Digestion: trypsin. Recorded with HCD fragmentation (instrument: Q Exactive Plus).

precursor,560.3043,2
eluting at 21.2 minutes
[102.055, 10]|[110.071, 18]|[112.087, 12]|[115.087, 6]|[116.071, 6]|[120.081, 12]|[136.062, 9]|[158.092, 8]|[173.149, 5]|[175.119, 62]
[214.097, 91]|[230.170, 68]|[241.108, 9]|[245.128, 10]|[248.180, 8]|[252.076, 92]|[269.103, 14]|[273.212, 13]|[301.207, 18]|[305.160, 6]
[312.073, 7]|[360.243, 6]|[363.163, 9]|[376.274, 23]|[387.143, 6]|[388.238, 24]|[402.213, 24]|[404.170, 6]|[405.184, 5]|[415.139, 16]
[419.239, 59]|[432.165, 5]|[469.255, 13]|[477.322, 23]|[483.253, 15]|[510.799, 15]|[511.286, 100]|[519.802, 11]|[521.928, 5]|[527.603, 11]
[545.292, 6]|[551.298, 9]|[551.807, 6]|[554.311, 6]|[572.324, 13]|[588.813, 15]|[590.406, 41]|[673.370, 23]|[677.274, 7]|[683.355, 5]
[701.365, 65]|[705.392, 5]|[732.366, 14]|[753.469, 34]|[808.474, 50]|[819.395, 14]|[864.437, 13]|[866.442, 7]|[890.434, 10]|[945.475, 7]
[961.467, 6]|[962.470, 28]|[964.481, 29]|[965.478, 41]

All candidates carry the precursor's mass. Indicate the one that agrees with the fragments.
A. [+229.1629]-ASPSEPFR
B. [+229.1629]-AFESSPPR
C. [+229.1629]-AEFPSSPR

A, which is [+229.1629]-ASPSEPFR. Matched ions (b and y): 8 for A, 4 for B and 4 for C.

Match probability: 99%
Fragment ions: 175.119 y1, 419.239 y3, 732.366 y6, 819.395 y7, 301.207 b1, 388.238 b2, 572.324 b4, 701.365 b5, 158.092 y1-NH3, 305.160 y2-NH3, 402.213 y3-NH3, 554.311 b4-H2O, 683.355 b5-H2O, 273.212 a1, 360.243 a2, 673.370 a5, 551.298 p-H2O²⁺, 102.055 immonium E, 112.087 immonium R-NH3, 120.081 immonium F, 230.170 tag ion